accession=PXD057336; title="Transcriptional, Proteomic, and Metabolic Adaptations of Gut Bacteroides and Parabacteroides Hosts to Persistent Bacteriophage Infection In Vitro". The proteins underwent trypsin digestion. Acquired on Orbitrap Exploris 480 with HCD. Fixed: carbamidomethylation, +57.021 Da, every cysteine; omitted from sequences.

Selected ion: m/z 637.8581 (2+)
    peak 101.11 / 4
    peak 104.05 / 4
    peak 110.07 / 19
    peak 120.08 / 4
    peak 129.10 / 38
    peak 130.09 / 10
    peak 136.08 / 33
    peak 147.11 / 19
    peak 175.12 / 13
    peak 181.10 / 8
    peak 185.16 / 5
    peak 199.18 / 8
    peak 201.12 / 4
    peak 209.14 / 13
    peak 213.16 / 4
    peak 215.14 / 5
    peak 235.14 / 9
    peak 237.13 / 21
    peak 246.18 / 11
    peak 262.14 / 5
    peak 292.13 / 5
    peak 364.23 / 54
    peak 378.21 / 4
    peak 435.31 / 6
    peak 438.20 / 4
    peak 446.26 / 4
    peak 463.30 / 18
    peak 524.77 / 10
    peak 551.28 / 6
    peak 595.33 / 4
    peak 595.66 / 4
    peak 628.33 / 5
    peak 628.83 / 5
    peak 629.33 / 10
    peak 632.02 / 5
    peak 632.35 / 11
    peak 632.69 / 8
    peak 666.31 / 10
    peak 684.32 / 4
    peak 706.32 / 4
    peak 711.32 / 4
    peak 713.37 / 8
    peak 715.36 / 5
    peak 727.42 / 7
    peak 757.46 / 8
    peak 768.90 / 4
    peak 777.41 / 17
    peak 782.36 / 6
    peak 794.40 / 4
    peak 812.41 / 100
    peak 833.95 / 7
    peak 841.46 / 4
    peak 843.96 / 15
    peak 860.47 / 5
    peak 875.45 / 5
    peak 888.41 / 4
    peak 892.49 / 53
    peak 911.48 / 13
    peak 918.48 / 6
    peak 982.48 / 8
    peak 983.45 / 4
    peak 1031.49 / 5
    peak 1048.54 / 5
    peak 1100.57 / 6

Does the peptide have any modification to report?
No reportable modification.

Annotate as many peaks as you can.
812.41,y8
364.23,b3
129.10,y1-18
110.07,immonium H
147.11,y1
463.30,b4
911.48,y9
524.77,y10^2
130.09,y1-17
199.18,a2
551.28,PGPDAI internal
435.31,a4
1048.54,y10
262.14,y2
715.36,y7
101.11,immonium K
438.20,PGPDA internal
794.40,y8-18
446.26,y4

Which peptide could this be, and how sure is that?
1. LIHVPGPDAIDK (confidence 99%)

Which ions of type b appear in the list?
b3 and b4.

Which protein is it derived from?
fructose-bisphosphate aldolase (DWX27_13295, A0A412P7Z0, Bacteroides intestinalis), residues 27 to 38.

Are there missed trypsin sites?
None present.